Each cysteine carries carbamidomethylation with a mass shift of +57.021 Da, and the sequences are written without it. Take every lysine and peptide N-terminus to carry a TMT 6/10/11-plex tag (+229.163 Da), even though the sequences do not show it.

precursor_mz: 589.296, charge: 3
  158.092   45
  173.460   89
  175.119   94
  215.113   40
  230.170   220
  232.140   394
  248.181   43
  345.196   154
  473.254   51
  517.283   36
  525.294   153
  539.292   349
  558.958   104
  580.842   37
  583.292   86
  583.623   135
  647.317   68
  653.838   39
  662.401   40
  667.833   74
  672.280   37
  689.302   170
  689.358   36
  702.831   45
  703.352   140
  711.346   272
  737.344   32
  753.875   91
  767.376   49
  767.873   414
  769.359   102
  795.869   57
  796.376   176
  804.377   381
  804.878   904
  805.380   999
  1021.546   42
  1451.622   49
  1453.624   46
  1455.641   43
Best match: DQSCKPCAEGR (0.99)
Mods: only the fixed ones
Formula: C65[13C]8H122N20[15N]2O24S2
Bond coverage: 7 of 10
Organism: Homo sapiens
Precursor neutral mass: 1764.866 Da
Assignments: 158.092 y1-NH3, 175.119 y1, 215.113 y2-NH3, 230.170 intact tag, 232.140 y2, 345.196 b1, 473.254 b2, 539.292 b5²⁺, 583.292 p-H2O³⁺, 583.623 p-NH3³⁺, 647.317 y9²⁺, 667.833 b7²⁺, 672.280 y6-NH3, 689.302 y6, 702.831 y10-NH3²⁺, 703.352 b8²⁺, 711.346 y10²⁺, 767.873 b9²⁺, 796.376 b10²⁺

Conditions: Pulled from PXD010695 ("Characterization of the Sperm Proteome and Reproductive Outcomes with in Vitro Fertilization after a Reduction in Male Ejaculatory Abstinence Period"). The sample was taken from Homo sapiens. Conditions of this sample: material: sperm from semen; clinical group: normal. Digestion was done with trypsin. Instrument used: Orbitrap Fusion. Fragmentation used: HCD.